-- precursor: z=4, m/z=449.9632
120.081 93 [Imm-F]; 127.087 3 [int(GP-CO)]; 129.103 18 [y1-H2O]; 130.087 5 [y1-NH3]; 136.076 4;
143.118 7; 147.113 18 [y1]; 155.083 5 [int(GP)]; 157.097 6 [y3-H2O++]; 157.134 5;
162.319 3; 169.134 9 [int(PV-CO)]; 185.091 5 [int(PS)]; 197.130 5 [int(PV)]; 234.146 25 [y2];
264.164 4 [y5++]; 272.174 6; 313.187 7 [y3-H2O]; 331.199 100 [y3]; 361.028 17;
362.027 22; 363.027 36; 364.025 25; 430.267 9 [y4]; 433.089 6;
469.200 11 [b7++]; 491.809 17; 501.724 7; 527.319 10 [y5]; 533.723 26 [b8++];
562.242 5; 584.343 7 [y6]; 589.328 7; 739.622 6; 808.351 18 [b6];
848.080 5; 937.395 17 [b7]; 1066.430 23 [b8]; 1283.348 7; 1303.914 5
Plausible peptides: {"MFRPM[Oxidation]EEEFGPVPSK": 0.50, "M[Oxidation]FRPMEEEFGPVPSK": 0.50}
The peaks do not settle the modification site.
Taxon: Homo sapiens
Observed mass: 1795.824 Da

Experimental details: Sample source (organism): Homo sapiens. The protease here was trypsin. Fragmentation by HCD.